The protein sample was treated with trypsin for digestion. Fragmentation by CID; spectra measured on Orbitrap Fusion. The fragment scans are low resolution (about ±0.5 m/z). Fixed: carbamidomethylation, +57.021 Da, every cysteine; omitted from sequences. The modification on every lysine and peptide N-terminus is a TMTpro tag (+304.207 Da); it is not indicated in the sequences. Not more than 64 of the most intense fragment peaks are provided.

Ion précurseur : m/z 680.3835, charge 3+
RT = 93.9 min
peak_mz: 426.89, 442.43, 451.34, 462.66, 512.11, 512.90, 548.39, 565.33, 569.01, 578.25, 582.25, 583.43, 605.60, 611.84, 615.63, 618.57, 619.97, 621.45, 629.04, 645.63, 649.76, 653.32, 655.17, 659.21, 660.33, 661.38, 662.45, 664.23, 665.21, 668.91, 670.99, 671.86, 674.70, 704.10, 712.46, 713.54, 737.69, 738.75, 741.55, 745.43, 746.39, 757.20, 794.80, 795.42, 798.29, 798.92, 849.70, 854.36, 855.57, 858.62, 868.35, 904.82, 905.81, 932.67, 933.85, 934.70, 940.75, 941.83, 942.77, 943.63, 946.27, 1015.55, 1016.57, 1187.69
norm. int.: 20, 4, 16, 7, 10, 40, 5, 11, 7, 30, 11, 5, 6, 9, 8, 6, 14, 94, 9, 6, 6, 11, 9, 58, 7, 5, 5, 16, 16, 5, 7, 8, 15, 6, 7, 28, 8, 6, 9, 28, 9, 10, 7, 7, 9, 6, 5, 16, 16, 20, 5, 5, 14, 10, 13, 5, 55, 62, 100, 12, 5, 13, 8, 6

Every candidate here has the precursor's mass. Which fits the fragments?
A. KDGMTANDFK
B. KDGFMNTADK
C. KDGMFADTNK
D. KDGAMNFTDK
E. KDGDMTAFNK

It is E, KDGDMTAFNK.

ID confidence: firm, 99%
Fragment ions: 426.89 is b2^2, 451.34 is y1, 512.90 is b4^2, 548.39 is y2-NH3, 565.33 is y2, 578.25 is b5^2, 619.97 is b6-H2O^2, 629.04 is b6^2, 664.23 is b7^2, 674.70 is precursor-H2O^3, 712.46 is y3, 737.69 is b1 or b8^2, 1015.55 is y6, 1016.57 is y6 13C, 1187.69 is y8